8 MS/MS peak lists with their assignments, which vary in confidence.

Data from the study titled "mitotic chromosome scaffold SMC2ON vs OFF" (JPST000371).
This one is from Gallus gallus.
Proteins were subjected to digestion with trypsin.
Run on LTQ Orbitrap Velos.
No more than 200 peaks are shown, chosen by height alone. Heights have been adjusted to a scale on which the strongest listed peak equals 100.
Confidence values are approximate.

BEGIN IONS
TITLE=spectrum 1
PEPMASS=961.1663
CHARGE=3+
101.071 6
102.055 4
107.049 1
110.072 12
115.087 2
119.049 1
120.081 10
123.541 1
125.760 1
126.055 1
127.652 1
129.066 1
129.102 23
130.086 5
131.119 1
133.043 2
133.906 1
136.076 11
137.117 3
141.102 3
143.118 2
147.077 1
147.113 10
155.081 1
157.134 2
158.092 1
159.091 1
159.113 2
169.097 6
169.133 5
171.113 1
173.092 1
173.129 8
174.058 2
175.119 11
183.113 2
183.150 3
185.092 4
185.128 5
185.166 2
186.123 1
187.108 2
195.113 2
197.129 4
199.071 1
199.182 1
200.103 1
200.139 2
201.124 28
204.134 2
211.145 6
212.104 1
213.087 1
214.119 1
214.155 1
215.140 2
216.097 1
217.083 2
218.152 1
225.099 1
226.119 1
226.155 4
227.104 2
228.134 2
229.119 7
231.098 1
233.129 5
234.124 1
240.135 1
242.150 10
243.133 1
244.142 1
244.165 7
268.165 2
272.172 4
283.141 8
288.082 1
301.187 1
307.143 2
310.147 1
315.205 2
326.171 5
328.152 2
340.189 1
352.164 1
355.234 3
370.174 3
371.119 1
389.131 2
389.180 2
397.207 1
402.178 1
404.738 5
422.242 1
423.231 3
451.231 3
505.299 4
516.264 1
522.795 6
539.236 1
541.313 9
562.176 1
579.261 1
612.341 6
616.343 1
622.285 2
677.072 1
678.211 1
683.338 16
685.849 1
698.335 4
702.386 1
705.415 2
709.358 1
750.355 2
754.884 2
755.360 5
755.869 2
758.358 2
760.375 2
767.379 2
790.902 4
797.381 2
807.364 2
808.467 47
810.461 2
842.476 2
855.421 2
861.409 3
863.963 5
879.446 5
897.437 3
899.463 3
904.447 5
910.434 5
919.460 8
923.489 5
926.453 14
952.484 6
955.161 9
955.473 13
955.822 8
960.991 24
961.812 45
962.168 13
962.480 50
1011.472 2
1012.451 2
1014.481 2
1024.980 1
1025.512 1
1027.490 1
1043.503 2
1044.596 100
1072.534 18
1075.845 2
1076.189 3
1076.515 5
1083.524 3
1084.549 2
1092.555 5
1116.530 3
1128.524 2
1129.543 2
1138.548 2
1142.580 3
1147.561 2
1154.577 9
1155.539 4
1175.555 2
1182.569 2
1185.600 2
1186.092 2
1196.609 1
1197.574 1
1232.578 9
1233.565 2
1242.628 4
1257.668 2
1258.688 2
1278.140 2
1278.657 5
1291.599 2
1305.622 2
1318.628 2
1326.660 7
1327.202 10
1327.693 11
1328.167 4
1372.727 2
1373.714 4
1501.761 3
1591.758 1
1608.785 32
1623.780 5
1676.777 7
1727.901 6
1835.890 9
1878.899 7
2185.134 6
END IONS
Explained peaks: y1 +K 147.113; y5 505.299; y7 +TV 705.415; y10 +PLE 1044.596; y10++ 522.795; y13 +DNV 1372.727; y14 +E 1501.761; y16++ +PK 863.963; y20++ 1092.555; y22++ +SV 1185.600; y23++ +N 1242.628; y24++ +A 1278.140; b2 +DL 229.119; b3 +P 326.171; b4 +A 397.207; b10 1083.524; b11 +A 1154.577; b14++ +PKE 754.884; b15 +D 1623.780; y1-H2O 129.102; y1-NH3 130.086; y18-NH3++ 955.473; b17-NH3++ 910.434; a2 201.124; p-NH3+++ 955.161; int(PAN) 283.141; int(SVK) 315.205; int(PLE) 340.189; int(PANS) 370.174; int(PKEDNV) 683.338; immonium E 102.055; y22++ isotope 1186.092
Candidates, best first:
1. DLPANSVKEEAPKEDNVPLETVASSLK picked at isotope +1 [0.80]
2. DLPANSVKEEAPKEDN[Deamidated]VPLETVASSLK [0.10]
Deamidation and a 13C precursor both add about 1 Da.
Protein's organism: Gallus gallus; Measured neutral mass: 2880.477 Da (M+1 peak)

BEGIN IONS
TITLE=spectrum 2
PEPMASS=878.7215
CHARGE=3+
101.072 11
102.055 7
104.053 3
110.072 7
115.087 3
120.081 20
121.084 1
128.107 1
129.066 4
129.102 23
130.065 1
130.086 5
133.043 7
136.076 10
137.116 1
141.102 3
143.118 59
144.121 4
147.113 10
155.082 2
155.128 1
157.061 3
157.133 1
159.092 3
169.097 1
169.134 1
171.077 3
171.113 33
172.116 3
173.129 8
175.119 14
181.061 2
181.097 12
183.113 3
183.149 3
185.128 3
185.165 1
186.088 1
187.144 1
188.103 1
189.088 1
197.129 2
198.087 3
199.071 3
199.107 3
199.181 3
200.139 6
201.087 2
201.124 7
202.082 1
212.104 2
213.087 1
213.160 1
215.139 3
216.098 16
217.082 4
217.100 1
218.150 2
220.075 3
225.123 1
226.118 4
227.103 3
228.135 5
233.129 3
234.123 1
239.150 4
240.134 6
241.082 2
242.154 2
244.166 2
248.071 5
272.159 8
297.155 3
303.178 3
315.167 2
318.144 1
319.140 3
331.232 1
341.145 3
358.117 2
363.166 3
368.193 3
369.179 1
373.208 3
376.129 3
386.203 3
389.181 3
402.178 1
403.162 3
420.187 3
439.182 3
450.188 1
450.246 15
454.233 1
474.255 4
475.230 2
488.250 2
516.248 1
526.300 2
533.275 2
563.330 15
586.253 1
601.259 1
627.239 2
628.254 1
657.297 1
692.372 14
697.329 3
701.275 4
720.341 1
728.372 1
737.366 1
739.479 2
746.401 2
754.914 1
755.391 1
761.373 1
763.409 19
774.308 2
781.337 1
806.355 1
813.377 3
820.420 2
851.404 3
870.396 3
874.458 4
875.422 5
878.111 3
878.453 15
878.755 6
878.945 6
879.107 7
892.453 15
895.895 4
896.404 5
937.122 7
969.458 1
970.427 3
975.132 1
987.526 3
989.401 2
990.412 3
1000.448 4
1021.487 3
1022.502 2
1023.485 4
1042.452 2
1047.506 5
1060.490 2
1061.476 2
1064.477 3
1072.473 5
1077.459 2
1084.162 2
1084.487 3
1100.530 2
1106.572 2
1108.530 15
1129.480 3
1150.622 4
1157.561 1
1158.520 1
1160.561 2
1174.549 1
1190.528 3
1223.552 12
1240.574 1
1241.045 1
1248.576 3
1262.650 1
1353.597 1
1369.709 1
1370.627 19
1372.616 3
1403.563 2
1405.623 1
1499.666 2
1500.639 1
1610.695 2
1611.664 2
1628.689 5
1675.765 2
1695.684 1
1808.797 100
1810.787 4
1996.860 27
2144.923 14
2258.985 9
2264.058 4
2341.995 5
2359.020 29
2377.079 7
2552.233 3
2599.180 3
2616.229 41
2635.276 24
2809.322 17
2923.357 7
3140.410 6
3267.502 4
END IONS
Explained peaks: y1 +R 175.119; y2 +Q 303.178; y3 +F 450.246; y4 +I 563.330; y5 +E 692.372; y6 +A 763.409; y7 +E 892.453; y8 +E 1021.487; y9 +S 1108.530; y10 +D 1223.552; y11 +F 1370.627; y12 +E 1499.666; y13 +E 1628.689; b1 +[Carbamidomethyl]-A 129.066; b2 +V 228.135; y6-H2O++ 373.208; y11-NH3 1353.597; y13-H2O 1610.695; y13-NH3 1611.664; a1 101.072; a2 200.139; int(VTN-H2O) 297.155; int(VTN) 315.167; int(NFG) 319.140; int(TNF) 363.166; int(TNFG) 420.187; immonium E 102.055; immonium M 104.053; immonium F 120.081; immonium F isotope 121.084
Candidates, best first:
1. [Carbamidomethyl]-AVTNFGMPMEEFDSEEAEIFQR [0.25]
2. AVTNFGMPM[Carbamidomethyl]EEFDSEEAEIFQR [0.10]
3. AVTNFGMPMEE[Carbamidomethyl]FDSEEAEIFQR [0.05]
4. AVTNFGMPME[Carbamidomethyl]EFDSEEAEIFQR [0.05]
The fragments leave the site open.
Measured neutral mass: 2633.143 Da

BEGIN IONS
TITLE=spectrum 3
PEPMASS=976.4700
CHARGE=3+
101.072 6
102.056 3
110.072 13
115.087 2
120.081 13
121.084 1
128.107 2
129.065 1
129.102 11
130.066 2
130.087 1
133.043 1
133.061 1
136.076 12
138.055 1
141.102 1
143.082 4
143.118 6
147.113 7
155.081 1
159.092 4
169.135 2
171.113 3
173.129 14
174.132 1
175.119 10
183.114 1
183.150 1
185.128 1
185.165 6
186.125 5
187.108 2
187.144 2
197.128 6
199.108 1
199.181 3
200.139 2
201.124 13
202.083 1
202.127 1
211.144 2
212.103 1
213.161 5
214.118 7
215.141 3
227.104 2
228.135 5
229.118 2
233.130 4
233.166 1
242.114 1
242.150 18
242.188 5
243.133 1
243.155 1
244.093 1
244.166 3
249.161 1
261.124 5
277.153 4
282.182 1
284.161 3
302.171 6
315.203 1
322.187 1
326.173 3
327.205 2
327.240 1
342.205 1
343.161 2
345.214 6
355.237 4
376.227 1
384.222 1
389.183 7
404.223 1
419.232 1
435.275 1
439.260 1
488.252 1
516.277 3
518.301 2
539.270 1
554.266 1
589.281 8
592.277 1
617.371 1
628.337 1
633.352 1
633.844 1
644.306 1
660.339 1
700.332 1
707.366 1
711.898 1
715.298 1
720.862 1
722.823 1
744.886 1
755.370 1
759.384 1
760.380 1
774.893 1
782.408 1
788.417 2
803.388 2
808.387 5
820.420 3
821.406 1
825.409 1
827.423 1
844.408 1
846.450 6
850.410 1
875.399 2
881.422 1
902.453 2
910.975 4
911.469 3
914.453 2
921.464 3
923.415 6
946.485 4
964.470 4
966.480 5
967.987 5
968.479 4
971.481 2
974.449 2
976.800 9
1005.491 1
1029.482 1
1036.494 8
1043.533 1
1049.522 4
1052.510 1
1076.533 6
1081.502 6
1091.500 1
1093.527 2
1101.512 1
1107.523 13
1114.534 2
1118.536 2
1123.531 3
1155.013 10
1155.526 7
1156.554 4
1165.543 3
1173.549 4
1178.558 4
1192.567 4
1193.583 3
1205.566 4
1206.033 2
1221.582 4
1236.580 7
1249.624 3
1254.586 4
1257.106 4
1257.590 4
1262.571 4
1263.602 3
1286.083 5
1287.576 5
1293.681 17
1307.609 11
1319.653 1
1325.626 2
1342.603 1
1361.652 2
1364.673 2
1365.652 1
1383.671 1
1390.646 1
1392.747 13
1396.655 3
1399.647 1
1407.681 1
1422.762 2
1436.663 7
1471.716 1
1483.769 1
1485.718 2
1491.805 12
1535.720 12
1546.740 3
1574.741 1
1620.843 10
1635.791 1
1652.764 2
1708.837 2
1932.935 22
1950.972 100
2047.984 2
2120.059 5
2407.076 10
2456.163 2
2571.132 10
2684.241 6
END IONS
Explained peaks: y1 +R 175.119; y2 +F 322.187; y3 +L 435.275; y8 1049.522; y16++ 974.449; y18++ +DV 1081.502; y19++ +M[Oxidation] 1155.013; y21 +YV 2571.132; y21++ 1286.083; y22 +L 2684.241; y22++ 1342.603; b2 +AA 143.082; b3 +V 242.150; b4 +L 355.237; b5 +Y 518.301; b6 +V 617.371; a2 115.087; a4 327.240; immonium Q 101.072; immonium E 102.056; immonium H 110.072; immonium F 120.081; immonium C(cam) 133.043; immonium Y 136.076; immonium F isotope 121.084; b3 isotope 243.155
Candidates, best first:
1. AAVLYVM[Oxidation]DVSEQC[Carbamidomethyl]GHSLEEQVELFR picked at isotope +2 [0.75]
Measured neutral mass: 2926.388 Da (M+2 peak)

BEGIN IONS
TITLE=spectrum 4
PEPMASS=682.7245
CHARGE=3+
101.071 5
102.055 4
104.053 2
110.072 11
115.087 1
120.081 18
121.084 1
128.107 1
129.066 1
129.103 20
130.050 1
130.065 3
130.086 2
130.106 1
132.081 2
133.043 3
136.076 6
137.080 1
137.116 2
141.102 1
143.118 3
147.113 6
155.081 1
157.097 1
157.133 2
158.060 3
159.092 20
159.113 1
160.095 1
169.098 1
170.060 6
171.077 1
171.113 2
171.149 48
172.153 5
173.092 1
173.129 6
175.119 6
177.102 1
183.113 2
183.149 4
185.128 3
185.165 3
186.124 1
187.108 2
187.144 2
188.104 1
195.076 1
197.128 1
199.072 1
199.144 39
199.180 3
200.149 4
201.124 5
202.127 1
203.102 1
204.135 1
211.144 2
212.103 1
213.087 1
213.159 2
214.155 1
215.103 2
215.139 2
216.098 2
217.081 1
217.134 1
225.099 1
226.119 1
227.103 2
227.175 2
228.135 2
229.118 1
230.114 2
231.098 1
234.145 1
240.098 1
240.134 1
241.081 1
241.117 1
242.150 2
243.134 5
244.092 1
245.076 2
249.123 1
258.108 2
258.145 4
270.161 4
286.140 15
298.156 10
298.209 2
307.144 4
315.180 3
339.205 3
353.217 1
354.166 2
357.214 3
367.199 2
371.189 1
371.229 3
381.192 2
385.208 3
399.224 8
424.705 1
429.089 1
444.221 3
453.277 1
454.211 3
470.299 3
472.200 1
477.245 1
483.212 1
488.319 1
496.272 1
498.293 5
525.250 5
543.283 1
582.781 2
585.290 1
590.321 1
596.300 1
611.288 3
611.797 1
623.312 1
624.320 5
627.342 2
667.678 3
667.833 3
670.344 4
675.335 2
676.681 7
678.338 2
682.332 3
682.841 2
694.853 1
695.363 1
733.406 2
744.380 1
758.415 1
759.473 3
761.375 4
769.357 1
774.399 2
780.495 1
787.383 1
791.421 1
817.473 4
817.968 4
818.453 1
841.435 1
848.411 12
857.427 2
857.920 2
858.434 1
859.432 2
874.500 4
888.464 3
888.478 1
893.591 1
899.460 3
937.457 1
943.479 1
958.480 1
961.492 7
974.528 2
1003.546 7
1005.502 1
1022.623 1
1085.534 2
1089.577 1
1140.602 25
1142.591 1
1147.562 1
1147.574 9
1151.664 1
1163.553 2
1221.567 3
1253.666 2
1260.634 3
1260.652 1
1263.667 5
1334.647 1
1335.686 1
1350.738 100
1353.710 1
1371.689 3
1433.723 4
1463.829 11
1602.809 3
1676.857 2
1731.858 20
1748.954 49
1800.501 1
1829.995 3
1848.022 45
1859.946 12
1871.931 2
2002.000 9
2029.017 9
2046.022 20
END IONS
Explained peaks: y1 +R 175.119; y4 +LIS 488.319; y7 +ASL 759.473; y8 +D 874.500; y9 +E 1003.546; y10 +H 1140.602; y11++ +I 627.342; y12 +P 1350.738; y13 +I 1463.829; y15++ +GL 817.473; y16 +N[Deamidated] 1748.954; y17 +V 1848.022; b2 +VV 199.144; a2 171.149; int(GL-CO) 143.118; int(GL) 171.113; int(SL-CO) 173.129; int(SL-H2O) 183.113; int(IP-CO) 183.149; int(VN[Deamidated]-CO) 187.108; int(LI-CO) 199.180; int(SL) 201.124; int(IP) 211.144; int(VN[Deamidated]) 215.103; int(ED-CO) 217.081; int(LI) 227.175; int(ED) 245.076; int(N[Deamidated]GL) 286.140; int(VN[Deamidated]GL) 385.208; int(N[Deamidated]GLI) 399.224; int(PIHE) 477.245; immonium E 102.055; immonium H 110.072; a2 isotope 172.153; b2 isotope 200.149; int(SL) isotope 202.127; y15++ isotope 817.968
Candidates, best first:
1. VVVN[Deamidated]GLIPIHEDASLLISR [0.90]
Mods: deamidation on N4; Explained intensity: 49%; Bond coverage: 12 of 18; Protein's organism: Gallus gallus; Measured neutral mass: 2045.152 Da

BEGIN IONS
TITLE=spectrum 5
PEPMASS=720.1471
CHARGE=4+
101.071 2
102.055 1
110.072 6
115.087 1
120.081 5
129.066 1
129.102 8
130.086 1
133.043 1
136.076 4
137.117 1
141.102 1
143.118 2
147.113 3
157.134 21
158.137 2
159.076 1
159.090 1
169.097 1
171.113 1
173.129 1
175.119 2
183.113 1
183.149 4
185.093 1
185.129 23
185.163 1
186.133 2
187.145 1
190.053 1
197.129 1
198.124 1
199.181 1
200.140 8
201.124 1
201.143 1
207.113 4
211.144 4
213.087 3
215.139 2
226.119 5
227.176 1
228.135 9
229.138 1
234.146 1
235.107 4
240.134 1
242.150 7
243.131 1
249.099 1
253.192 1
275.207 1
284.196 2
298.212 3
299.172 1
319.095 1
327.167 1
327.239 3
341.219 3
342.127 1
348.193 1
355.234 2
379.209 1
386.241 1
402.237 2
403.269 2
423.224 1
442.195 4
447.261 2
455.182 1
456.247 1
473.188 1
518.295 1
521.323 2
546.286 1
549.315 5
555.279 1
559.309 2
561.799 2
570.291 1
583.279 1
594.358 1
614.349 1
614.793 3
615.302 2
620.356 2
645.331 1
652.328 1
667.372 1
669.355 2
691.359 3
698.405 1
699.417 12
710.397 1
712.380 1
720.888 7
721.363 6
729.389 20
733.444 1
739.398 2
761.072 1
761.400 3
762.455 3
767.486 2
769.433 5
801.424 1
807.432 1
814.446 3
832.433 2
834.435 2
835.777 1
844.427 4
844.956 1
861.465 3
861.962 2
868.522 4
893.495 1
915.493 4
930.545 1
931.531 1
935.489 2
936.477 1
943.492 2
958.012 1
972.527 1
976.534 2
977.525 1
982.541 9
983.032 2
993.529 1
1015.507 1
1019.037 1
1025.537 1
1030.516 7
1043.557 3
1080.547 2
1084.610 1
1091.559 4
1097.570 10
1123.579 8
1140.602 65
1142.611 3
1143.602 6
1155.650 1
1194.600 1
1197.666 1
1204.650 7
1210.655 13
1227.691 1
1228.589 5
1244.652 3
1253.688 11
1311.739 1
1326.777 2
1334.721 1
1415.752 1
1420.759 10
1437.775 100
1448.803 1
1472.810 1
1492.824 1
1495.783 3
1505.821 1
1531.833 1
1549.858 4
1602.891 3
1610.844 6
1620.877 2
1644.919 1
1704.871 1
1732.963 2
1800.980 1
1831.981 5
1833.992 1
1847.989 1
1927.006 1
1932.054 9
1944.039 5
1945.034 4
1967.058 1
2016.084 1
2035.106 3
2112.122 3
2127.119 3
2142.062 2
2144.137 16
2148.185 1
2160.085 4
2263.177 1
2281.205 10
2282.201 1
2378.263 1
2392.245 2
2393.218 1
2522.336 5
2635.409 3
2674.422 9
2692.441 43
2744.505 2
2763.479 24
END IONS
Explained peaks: y1 +K 147.113; y2 +K 275.207; y3 +Q 403.269; y4 +D 518.295; y6 +PN 729.389; y8 +VD 943.492; y9 +S 1030.516; y10 +I 1143.602; y11 +T 1244.652; y12++ +H 691.359; y15++ +IIN 861.465; y17 +PI 1932.054; y19 +PD 2144.137; y20 +H 2281.205; y20+++ 761.072; y22 +LQ 2522.336; y23 +L 2635.409; y24 +G 2692.441; y25 +A 2763.479; b2 +LA 185.129; b3 +G 242.150; b4 +L 355.234; b11 1155.650; b20 2148.185; y1-H2O 129.102; y1-NH3 130.086; y3-NH3 386.241; y17-NH3++ 958.012; y19-NH3 2127.119; y20-H2O 2263.177; y21-NH3 2392.245; y24-H2O 2674.422; b10-NH3 1025.537; a2 157.134; a4 327.239; int(GLL) 284.196; int(IIN) 341.219; int(LQH) 379.209; int(PDPI) 423.224; immonium Q 101.071; immonium H 110.072; a2 isotope 158.137; b2 isotope 186.133; y20+++ isotope 761.400; y15++ isotope 861.962; y20 isotope 2282.201
Candidates, best first:
1. LAGLLQHPDPIIINHTISVDPNDQKK picked at isotope +1 [0.95]
Mods: none; Explained intensity: 34%; Bond coverage: 18 of 25; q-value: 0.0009; Protein's organism: Gallus gallus; Measured neutral mass: 2876.559 Da (M+1 peak)

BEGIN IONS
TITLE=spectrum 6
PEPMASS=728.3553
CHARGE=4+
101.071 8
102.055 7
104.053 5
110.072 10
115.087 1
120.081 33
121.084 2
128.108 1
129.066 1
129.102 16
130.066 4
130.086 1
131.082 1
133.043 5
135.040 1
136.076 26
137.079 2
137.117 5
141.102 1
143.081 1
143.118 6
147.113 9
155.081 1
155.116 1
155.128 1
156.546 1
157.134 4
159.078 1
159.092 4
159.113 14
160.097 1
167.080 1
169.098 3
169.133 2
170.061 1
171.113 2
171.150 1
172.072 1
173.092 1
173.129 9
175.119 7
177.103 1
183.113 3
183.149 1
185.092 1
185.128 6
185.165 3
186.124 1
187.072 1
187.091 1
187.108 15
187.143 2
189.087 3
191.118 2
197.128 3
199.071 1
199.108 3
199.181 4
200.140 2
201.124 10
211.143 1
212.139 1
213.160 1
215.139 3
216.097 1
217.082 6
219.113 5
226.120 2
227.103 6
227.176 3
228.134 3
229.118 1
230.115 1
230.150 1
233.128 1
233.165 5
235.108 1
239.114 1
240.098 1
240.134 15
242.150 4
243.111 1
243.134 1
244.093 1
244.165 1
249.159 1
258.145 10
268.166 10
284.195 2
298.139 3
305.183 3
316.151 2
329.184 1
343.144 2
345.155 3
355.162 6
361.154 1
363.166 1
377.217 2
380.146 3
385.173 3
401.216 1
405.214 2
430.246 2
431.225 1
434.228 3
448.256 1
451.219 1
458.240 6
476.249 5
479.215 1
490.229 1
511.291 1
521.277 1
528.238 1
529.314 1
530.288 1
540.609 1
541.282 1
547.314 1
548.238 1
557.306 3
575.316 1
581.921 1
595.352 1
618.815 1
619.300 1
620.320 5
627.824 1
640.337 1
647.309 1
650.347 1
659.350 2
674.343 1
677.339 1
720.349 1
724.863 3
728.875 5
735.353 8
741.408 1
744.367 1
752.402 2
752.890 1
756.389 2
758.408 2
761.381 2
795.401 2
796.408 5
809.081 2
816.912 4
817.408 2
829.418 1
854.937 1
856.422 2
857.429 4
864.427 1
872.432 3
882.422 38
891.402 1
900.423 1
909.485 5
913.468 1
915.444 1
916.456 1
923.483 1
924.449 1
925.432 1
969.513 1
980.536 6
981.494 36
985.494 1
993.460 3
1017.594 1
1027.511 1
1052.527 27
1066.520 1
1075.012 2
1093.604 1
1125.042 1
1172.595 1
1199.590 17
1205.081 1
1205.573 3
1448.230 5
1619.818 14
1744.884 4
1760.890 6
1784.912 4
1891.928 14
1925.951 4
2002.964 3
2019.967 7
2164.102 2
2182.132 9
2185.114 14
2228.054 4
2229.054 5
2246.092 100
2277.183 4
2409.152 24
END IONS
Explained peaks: y1 +K[Label:13C(6)15N(2)] 155.128; y4 +LEN 511.291; y5 +E 640.337; y9 1017.594; y11++ +YH 659.350; y12++ +W 752.402; y13++ +E 816.912; y14 +Q 1760.890; y15 +M 1891.928; y16 +Q 2019.967; y17++ +E 1075.012; y18 +P 2246.092; y19 +Y 2409.152; y19++ 1205.081; b2 +VS 187.108; b8 891.402; y1-H2O 137.117; y11-H2O++ 650.347; y14-NH3++ 872.432; y16-NH3 2002.964; y17-NH3++ 1066.520; y18-H2O 2228.054; b2-H2O 169.098; b3-H2O 268.166; b6-H2O 647.309; b7-H2O 744.367; a2 159.113; int(GAL) 242.150; int(VSE-H2O) 298.139; int(VSE) 316.151; int(PEQ) 355.162; int(SEY) 380.146; int(VSEY) 479.215; immonium Q 101.071; immonium E 102.055; immonium M 104.053; immonium H 110.072; immonium Y 136.076; immonium W 159.092; immonium Y isotope 137.079; immonium W isotope 160.097; y13++ isotope 817.408; y18-H2O isotope 2229.054
Candidates, best first:
1. VSVSEYPEQMQEWYHGALK[Label:13C(6)15N(2)]ELENK[Label:13C(6)15N(2)] [0.90]
Mods: a heavy SILAC label on K19 and a heavy SILAC label on K24; Explained intensity: 36%; Bond coverage: 14 of 23; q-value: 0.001; Protein's organism: Gallus gallus; Measured neutral mass: 2909.392 Da

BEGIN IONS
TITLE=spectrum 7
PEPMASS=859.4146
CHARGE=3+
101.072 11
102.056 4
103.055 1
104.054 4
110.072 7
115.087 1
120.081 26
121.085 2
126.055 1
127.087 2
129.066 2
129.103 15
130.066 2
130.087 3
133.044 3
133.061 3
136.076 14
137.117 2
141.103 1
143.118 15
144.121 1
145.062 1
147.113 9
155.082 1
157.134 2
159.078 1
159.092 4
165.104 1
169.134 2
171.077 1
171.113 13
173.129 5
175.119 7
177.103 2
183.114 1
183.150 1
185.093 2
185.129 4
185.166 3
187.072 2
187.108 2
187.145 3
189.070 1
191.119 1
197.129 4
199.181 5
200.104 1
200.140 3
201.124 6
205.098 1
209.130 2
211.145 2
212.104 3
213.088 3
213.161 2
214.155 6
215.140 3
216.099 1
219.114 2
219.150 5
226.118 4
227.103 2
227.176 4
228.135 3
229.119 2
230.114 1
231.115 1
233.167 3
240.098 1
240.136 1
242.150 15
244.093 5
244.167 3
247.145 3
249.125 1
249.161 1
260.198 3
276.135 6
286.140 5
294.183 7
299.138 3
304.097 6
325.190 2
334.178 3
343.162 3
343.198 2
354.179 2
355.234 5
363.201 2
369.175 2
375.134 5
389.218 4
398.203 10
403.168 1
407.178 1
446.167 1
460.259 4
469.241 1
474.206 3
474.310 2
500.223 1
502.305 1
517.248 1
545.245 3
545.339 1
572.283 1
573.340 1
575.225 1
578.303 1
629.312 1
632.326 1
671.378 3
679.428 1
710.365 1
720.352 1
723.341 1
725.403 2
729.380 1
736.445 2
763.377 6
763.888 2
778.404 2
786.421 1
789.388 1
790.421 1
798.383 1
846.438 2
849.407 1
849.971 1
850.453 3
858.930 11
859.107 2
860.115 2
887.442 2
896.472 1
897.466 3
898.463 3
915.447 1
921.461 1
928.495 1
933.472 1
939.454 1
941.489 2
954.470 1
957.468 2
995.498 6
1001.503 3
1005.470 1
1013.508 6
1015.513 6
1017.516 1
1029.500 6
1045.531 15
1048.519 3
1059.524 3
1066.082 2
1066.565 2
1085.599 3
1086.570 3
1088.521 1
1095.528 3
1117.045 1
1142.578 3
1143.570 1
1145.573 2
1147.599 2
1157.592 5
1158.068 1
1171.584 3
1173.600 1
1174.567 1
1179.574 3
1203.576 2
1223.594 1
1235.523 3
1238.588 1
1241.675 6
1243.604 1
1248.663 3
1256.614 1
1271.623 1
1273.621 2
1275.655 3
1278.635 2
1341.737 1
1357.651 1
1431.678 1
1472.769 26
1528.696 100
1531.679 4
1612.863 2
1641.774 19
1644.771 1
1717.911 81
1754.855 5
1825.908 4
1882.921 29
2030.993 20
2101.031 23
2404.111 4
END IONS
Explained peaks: y1 +K 147.113; y2 +F 294.183; y3++ +V 197.129; y6 +GQF 725.403; y6++ 363.201; y8 +C[Carbamidomethyl]K 1013.508; y9 +E 1142.578; y10 +E 1271.623; y12 +PC[Carbamidomethyl] 1528.696; y13 +L 1641.774; y14 +L 1754.855; y15 +A 1825.908; y16 +G 1882.921; y17++ +F 1015.513; y18 +A 2101.031; y21 +DGM 2404.111; b2 +VA 171.113; b3 +D 286.140; b4 +G 343.162; b5 +M 474.206; b6 +A 545.245; y1-H2O 129.103; y1-NH3 130.087; b10-H2O 915.447; a2 143.118; a6 517.248; int(GAL) 242.150; int(ADG) 244.093; int(AFG) 276.135; int(DGM) 304.097; int(GALL) 355.234; int(ADGM) 375.134; int(FGAL) 389.218; int(GMAF) 407.178; immonium Q 101.072; immonium E 102.056; immonium M 104.054; immonium F 120.081; immonium C(cam) 133.044; immonium F isotope 121.085; a2 isotope 144.121
Candidates, best first:
1. VADGMAFGALLPC[Carbamidomethyl]EEC[Carbamidomethyl]KGQFVFK picked at isotope +2 [0.99]
Mods: carbamidomethylation on C13 and carbamidomethylation on C16; Explained intensity: 44%; Bond coverage: 17 of 22; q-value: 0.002; Protein's organism: Gallus gallus; Measured neutral mass: 2575.222 Da (M+2 peak)

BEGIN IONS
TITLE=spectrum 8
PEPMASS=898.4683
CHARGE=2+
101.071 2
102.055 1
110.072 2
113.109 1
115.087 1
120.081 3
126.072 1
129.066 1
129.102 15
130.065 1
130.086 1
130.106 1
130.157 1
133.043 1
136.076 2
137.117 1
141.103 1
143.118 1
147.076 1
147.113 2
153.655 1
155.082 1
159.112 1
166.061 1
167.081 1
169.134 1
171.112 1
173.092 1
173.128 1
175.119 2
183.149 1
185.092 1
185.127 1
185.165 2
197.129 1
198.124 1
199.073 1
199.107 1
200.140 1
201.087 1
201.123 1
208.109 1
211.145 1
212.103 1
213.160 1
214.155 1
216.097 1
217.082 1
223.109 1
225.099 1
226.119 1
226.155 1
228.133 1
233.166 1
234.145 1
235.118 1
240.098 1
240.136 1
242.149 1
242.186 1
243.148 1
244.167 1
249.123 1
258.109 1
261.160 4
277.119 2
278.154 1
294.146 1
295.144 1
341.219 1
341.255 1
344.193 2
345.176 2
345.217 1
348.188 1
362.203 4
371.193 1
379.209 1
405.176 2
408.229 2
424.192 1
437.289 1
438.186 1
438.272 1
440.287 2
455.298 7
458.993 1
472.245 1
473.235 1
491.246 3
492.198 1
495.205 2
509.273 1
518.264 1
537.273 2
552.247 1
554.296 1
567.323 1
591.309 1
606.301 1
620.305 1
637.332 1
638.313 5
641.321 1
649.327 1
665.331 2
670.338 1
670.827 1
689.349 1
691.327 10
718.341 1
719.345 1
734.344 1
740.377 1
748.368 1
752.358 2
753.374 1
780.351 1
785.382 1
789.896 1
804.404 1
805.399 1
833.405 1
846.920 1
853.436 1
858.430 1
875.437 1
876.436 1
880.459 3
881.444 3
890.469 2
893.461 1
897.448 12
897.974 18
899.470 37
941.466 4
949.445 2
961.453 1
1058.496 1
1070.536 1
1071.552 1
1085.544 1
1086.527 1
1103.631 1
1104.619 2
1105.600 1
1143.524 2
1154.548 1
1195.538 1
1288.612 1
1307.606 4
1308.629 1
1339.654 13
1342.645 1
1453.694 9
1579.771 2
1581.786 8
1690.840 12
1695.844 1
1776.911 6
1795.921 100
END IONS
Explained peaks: y1 +K 147.113; y2 +M 278.154; y3 +C[Carbamidomethyl] 438.186; y4 +G 495.205; y6 +PV 691.327; y7 +L 804.404; y8 +H 941.466; y10 +SD 1143.524; y12 +PV 1339.654; y13 +N 1453.694; y14 +K 1581.786; b2 +VI 213.160; b3 +K 341.255; b4 +N 455.298; b10 1103.631; y1-H2O 129.102; y1-NH3 130.086; y13-H2O++ 718.341; b4-H2O 437.289; b4-NH3 438.272; a2 185.165; int(PVSDHL) 649.327; immonium H 110.072; immonium C(cam) 133.043; y1-H2O isotope 130.106
Candidates, best first:
1. VIKNPVSDHLPVGC[Carbamidomethyl]MK picked at isotope +2 [0.90]
Mods: carbamidomethylation on C14; Explained intensity: 22%; Bond coverage: 11 of 15; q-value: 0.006; Protein's organism: Gallus gallus; Measured neutral mass: 1794.922 Da (M+2 peak)